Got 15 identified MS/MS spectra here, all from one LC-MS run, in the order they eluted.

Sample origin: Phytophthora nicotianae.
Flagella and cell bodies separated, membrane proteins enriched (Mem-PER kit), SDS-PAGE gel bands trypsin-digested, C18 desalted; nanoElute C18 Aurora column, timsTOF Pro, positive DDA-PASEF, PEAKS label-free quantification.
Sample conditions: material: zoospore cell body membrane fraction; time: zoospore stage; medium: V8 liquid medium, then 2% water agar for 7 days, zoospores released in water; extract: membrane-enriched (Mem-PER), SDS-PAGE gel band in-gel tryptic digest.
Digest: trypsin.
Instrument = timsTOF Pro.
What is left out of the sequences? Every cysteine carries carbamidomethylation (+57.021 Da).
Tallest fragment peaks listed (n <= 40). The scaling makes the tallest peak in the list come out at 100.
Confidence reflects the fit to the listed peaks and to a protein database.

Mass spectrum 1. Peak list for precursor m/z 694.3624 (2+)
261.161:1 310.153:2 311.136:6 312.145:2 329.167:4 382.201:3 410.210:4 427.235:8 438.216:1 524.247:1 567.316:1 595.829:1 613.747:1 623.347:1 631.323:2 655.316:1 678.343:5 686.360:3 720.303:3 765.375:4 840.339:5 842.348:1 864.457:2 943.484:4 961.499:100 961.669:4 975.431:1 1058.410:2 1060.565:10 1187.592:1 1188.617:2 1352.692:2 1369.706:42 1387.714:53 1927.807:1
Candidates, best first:
#1 QAQVPVSGTSTANK, probability 90%
Formula: C57H98N18O22
Monoisotopic mass: 1386.7103 Da
Explained intensity: 70%
Bond coverage: 6 of 13
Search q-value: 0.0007
Precursor neutral mass: 1386.710 Da
Fragment annotation:
ion	m/z
b_3-H2O	310.153
b_3-NH3	311.136
b_4-NH3	410.210
b_4	427.235
b_6	623.347
y_7	678.343
y_8	765.375
y_9	864.457
y_10-H2O	943.484
y_10	961.499
y_11	1060.565
y_12	1188.617
precursor	1387.714

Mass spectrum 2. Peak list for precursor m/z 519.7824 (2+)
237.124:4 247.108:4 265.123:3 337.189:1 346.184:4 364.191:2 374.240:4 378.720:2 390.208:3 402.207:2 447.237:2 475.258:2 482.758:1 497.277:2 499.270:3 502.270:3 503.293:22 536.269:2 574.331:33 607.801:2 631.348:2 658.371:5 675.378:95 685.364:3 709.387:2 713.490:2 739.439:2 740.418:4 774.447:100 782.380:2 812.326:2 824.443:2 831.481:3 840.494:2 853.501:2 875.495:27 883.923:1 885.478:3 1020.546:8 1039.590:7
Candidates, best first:
#1 YTVTAINTR, probability 99%
Formula: C45H75N13O15
Monoisotopic mass: 1037.5506 Da
Explained intensity: 79%
Bond coverage: 6 of 8
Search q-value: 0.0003
Precursor neutral mass: 1037.550 Da
Fragment annotation:
ion	m/z
a_2	237.124
b_2-H2O	247.108
b_3	364.191
y_7-H2O++	378.720
y_3	390.208
y_4	503.293
b_5	536.269
y_5	574.331
b_6-H2O	631.348
y_6	675.378
y_7	774.447
y_8	875.495

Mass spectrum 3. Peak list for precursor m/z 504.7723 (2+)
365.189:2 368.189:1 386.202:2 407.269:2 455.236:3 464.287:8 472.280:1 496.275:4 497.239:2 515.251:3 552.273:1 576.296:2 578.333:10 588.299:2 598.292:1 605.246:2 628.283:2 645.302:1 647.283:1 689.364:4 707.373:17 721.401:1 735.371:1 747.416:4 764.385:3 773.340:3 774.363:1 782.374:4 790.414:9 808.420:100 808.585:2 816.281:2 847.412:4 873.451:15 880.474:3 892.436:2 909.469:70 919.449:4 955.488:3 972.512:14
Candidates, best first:
#1 VTTENGLFK, probability 99%
Formula: C45H73N11O15
Monoisotopic mass: 1007.5288 Da
Explained intensity: 71%
Bond coverage: 6 of 8
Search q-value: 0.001
Precursor neutral mass: 1007.530 Da
Fragment annotation:
ion	m/z
y_3	407.269
y_8++	455.236
y_4	464.287
y_5	578.333
y_6-H2O	689.364
y_6	707.373
y_7-H2O	790.414
y_7	808.420
y_8-NH3	892.436
y_8	909.469

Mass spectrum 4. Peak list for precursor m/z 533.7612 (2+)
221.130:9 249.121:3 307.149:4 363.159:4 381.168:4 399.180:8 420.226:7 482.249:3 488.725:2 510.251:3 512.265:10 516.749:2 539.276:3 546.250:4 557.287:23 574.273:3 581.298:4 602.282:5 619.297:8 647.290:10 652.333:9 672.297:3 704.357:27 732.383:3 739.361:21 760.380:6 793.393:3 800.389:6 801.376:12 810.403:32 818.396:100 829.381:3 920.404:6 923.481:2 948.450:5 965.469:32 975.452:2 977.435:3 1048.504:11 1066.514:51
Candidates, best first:
#1 TFNFHICK, probability 99%
Formula: C49H71N13O12S
Monoisotopic mass: 1065.5066 Da
Explained intensity: 72%
Bond coverage: 7 of 7
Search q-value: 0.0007
Precursor neutral mass: 1065.508 Da
Fragment annotation:
ion	m/z
a_2	221.130
b_2	249.121
y_2	307.149
int. NFH	399.180
y_3	420.226
int. NFHI	512.265
y_4-H2O	539.276
y_4	557.287
a_5	619.297
b_5	647.290
y_5	704.357
a_6	732.383
b_6	760.380
y_6-NH3	801.376
y_6	818.396
b_7	920.404
y_7-NH3	948.450
y_7	965.469
precursor	1066.514
Likely interfering peptide: SGIASAAESFK (2+, m/z 534.27): y_6 652.333, y_7 739.361, y_8 810.403, y_9 923.481

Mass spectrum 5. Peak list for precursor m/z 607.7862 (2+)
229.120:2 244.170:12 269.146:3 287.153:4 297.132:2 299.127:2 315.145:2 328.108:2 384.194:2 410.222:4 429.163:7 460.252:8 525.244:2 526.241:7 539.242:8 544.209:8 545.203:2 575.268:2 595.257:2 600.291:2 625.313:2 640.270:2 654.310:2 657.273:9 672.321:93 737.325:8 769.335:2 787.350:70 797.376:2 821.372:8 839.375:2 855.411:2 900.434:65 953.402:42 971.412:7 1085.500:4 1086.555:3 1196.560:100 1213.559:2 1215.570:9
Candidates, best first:
#1 QWIDPDTDPK, probability 99%
Formula: C54H79N13O19
Monoisotopic mass: 1213.5615 Da
Explained intensity: 63%
Bond coverage: 5 of 9
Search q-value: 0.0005
Precursor neutral mass: 1213.558 Da
Fragment annotation:
ion	m/z
int. ID	229.120
y_2	244.170
a_2	287.153
b_2-H2O	297.132
b_2	315.145
b_3-H2O	410.222
int. DPDT	429.163
b_4-H2O	525.244
y_5	575.268
y_6-H2O	654.310
y_6	672.321
b_6-H2O	737.325
y_7-H2O	769.335
y_7	787.350
y_8	900.434
b_8-H2O	953.402
b_8	971.412

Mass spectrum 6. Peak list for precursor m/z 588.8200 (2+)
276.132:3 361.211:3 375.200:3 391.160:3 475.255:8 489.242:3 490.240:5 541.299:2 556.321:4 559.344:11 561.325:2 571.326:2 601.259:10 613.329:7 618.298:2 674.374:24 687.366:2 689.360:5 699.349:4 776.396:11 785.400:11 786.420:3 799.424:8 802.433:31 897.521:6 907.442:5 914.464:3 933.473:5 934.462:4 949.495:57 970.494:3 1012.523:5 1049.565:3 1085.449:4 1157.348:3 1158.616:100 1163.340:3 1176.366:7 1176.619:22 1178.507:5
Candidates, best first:
#1 QVFQDVVVDK, probability 99%
Formula: C53H85N13O17
Monoisotopic mass: 1175.6186 Da
Explained intensity: 43%
Bond coverage: 5 of 9
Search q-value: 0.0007
Precursor neutral mass: 1175.625 Da
Fragment annotation:
ion	m/z
y_3	361.211
b_3	375.200
int. FQD	391.160
y_8++	475.255
y_5	559.344
b_5-NH3	601.259
b_5	618.298
y_6	674.374
b_6-H2O	699.349
y_7-NH3	785.400
y_7	802.433
y_8	949.495
b_9-H2O	1012.523

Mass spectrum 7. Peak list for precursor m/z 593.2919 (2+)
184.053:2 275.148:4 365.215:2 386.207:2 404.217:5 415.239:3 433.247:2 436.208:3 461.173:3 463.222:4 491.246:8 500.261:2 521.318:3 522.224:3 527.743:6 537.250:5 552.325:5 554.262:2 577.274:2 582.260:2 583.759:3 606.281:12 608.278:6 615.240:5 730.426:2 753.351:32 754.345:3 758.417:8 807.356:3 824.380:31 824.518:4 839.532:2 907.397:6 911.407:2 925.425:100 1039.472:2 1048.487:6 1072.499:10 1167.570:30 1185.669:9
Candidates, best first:
#1 LFTAFDSEQK, probability 99%
Formula: C54H80N12O18
Monoisotopic mass: 1184.5714 Da
Explained intensity: 65%
Bond coverage: 9 of 9
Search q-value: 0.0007
Precursor neutral mass: 1184.569 Da
Fragment annotation:
ion	m/z
y_3-H2O	386.207
y_3	404.217
b_4-H2O	415.239
b_4	433.247
y_8++	463.222
y_4	491.246
y_9-H2O++	527.743
y_5	606.281
y_6	753.351
y_7-NH3	807.356
y_7	824.380
b_8	911.407
y_8	925.425
b_9	1039.472
y_9	1072.499

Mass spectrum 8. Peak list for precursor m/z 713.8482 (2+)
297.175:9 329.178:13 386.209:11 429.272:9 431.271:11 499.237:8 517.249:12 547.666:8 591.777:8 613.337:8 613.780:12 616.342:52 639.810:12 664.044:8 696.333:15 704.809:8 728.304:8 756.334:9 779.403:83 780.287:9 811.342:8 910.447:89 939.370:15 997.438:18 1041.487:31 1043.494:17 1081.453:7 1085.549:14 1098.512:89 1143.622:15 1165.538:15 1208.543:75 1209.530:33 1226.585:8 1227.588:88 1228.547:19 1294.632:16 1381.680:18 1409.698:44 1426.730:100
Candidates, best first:
#1 TVQGMMYGEAAIR, probability 99%
Formula: C60H99N17O19S2
Monoisotopic mass: 1425.6745 Da
Explained intensity: 51%
Bond coverage: 6 of 12
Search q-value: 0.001
Precursor neutral mass: 1425.682 Da
Fragment annotation:
ion	m/z
b_3	329.178
b_4	386.209
b_5-H2O	499.237
b_5	517.249
y_11++	613.780
y_6	616.342
y_7	779.403
b_7	811.342
y_8	910.447
y_9	1041.487
y_10	1098.512
y_11-H2O	1208.543
y_11-NH3	1209.530
y_11	1226.585

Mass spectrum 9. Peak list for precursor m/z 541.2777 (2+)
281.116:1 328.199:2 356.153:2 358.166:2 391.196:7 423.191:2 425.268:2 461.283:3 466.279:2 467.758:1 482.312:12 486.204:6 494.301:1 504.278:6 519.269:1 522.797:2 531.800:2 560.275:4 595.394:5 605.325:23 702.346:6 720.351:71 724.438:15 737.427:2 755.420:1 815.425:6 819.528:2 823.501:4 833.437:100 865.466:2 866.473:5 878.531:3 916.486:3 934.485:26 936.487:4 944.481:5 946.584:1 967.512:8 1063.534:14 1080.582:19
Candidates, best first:
#1 FTLDTLSER, probability 99%
Formula: C47H76N12O17
Monoisotopic mass: 1080.5451 Da
Explained intensity: 65%
Bond coverage: 6 of 8
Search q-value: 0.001
Precursor neutral mass: 1080.541 Da
Fragment annotation:
ion	m/z
y_3	391.196
y_4	504.278
b_5-H2O	560.275
y_5	605.325
y_6-H2O	702.346
y_6	720.351
y_7-H2O	815.425
y_7	833.437
y_8	934.485
Likely interfering peptide: CPVEIPPIR (2+, m/z 540.79): y_4 482.312, b_4 486.204, y_5 595.394, y_6 724.438, y_7 823.501

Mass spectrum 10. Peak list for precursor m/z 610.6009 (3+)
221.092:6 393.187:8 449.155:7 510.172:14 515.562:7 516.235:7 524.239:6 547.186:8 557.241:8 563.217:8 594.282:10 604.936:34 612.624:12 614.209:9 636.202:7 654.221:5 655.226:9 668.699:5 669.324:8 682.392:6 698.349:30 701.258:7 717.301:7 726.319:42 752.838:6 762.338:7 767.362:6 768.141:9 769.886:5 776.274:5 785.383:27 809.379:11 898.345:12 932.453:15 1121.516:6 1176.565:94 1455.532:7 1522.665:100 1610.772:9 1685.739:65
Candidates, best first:
#1 GSYADCPFFSDDLHAK, probability 90%
Formula: C81H112N20O27S
Monoisotopic mass: 1828.7726 Da
Explained intensity: 62%
Bond coverage: 7 of 15
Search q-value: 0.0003
Precursor neutral mass: 1828.781 Da
Fragment annotation:
ion	m/z
b_6-H2O	636.202
b_6	654.221
y_6	698.349
y_12++	726.319
y_13-H2O++	752.838
y_7-H2O	767.362
y_7	785.383
b_8	898.345
y_8	932.453
y_10	1176.565
y_13	1522.665
y_14	1685.739

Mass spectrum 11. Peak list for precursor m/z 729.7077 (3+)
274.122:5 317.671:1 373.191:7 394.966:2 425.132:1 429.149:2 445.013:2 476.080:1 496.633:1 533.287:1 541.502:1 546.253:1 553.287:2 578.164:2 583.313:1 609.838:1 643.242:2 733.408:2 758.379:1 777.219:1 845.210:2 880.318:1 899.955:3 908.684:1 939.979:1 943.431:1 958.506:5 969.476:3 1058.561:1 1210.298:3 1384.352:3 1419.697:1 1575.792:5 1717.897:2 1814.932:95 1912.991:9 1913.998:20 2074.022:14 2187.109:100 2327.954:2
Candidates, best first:
#1 ICVPAAGVHTVLPDHFSPNR, probability 90%
Formula: C97H151N29O27S
Monoisotopic mass: 2186.1055 Da
Explained intensity: 81%
Bond coverage: 8 of 19
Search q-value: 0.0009
Precursor neutral mass: 2186.101 Da
Fragment annotation:
ion	m/z
b_2	274.122
b_3	373.191
int. PAAGVH	533.287
b_11++	553.287
b_12++	609.838
y_12	1419.697
y_14	1575.792
y_16	1717.897
y_17	1814.932
y_18	1913.998
y_19	2074.022
precursor	2187.109

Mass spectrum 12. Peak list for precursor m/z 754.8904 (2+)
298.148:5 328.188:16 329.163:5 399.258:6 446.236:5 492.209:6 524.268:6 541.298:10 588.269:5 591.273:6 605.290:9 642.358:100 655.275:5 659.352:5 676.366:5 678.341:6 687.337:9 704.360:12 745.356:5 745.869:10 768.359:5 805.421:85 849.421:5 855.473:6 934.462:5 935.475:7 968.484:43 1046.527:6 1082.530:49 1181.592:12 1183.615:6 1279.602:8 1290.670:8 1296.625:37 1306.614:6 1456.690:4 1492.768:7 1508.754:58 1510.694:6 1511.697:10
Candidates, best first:
#1 VIDVNYYPVAEAR, probability 99%
Formula: C69H105N17O21
Monoisotopic mass: 1507.7671 Da
Explained intensity: 68%
Bond coverage: 7 of 12
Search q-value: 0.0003
Precursor neutral mass: 1507.766 Da
Fragment annotation:
ion	m/z
b_3	328.188
y_4	446.236
int. DVNY	492.209
b_5-NH3	524.268
b_5	541.298
y_6	642.358
a_6	676.366
b_6-NH3	687.337
b_6	704.360
y_7	805.421
b_7-H2O	849.421
y_8	968.484
b_9-NH3	1046.527
y_9	1082.530
y_10	1181.592
y_11-NH3	1279.602
y_11	1296.625

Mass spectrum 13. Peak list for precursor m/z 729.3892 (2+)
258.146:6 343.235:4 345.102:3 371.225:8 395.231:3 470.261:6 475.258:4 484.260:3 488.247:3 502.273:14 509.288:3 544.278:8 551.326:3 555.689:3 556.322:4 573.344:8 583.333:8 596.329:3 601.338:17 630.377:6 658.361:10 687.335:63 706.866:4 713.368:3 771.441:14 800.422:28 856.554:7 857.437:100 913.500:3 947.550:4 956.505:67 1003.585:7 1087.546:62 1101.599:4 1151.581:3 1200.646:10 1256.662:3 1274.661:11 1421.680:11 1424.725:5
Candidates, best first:
#1 GSLIMVGLPNDDVK, probability 90%
Formula: C63H108N16O21S
Monoisotopic mass: 1456.7596 Da
Explained intensity: 81%
Bond coverage: 6 of 13
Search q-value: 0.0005
Precursor neutral mass: 1456.764 Da
Fragment annotation:
ion	m/z
b_3	258.146
a_4	343.235
int. NDD	345.102
b_4	371.225
b_5-H2O	484.260
b_5	502.273
y_10++	544.278
a_6	573.344
b_6-H2O	583.333
b_6	601.338
b_7	658.361
y_6	687.335
b_8	771.441
y_7	800.422
y_8	857.437
y_9	956.505
y_10	1087.546
y_11	1200.646

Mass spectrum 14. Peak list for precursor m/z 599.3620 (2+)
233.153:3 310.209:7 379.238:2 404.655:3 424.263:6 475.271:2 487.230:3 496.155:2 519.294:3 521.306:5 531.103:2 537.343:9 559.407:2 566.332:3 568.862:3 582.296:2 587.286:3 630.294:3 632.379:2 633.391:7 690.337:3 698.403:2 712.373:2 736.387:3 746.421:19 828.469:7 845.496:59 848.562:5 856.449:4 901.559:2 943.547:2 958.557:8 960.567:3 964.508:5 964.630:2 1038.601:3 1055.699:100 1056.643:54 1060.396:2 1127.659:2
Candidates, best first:
#1 AAPIVNLMQLK, probability 90%
Formula: C54H96N14O14S
Monoisotopic mass: 1196.6951 Da
Explained intensity: 30%
Bond coverage: 5 of 10
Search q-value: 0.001
Precursor neutral mass: 1196.709 Da
Fragment annotation:
ion	m/z
int. NLMQ	487.230
y_4	519.294
b_6	566.332
y_5	632.379
y_6	746.421
y_7-NH3	828.469
y_7	845.496
y_8	958.557
y_9-NH3	1038.601

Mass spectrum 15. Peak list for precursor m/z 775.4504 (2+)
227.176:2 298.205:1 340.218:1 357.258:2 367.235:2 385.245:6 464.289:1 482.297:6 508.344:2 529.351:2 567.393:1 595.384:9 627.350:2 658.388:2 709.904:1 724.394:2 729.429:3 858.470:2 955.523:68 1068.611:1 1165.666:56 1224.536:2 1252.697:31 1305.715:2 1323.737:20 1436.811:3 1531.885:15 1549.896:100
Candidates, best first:
#1 LLASPLPEAEAGILR, probability 99%
Formula: C70H120N18O21
Monoisotopic mass: 1548.8875 Da
Explained intensity: 92%
Bond coverage: 10 of 14
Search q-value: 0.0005
Precursor neutral mass: 1548.886 Da
Fragment annotation:
ion	m/z
b_2	227.176
b_4-H2O	367.235
b_4	385.245
b_5-H2O	464.289
b_5	482.297
y_5	529.351
b_6	595.384
y_6	658.388
y_14-H2O++	709.904
y_7	729.429
y_8	858.470
y_9	955.523
y_10	1068.611
y_11	1165.666
y_12	1252.697
y_13-H2O	1305.715
y_13	1323.737
y_14	1436.811
precursor	1549.896